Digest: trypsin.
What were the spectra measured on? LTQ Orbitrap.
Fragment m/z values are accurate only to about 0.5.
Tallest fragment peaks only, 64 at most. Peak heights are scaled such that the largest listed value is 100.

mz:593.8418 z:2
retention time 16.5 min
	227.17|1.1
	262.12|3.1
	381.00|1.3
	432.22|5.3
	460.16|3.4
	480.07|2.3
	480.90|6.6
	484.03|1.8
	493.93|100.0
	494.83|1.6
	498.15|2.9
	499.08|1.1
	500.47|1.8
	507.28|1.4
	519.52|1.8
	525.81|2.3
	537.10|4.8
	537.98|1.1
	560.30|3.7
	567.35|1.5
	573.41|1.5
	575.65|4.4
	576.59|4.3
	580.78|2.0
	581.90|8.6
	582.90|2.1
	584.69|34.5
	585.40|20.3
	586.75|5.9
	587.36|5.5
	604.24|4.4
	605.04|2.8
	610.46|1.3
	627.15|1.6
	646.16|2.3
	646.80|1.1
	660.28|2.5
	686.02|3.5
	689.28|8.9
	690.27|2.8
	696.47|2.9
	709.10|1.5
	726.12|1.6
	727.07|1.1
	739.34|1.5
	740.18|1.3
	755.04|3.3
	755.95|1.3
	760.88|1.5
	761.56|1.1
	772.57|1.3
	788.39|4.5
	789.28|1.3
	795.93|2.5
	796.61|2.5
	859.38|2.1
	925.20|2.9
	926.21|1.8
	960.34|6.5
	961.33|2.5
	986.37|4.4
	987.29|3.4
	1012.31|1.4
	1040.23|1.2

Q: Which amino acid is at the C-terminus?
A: R, that is, arginine.

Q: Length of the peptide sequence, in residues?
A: Residues: 11.

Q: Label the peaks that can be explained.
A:
262.12	y2+
432.22	y4+
480.90	y9++
498.15	b5+
499.08	b5+ isotope
560.30	y5+
584.69	parent-H2O++
689.28	y6+
690.27	y6+ isotope
788.39	y7+
789.28	y7+ isotope
859.38	y8+
960.34	y9+
961.33	y9+ isotope

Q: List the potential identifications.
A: LLTAVEQGLSR
Probability correct: 99%

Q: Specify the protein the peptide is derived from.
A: Two-component system response regulator (C0Q88_01980, A0A2N4TV00, Ralstonia pickettii), residues 110 to 120; the same sequence is also encoded elsewhere (other genes: 2).

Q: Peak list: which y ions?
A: y2, y4, y5, y6, y7, y8 and y9.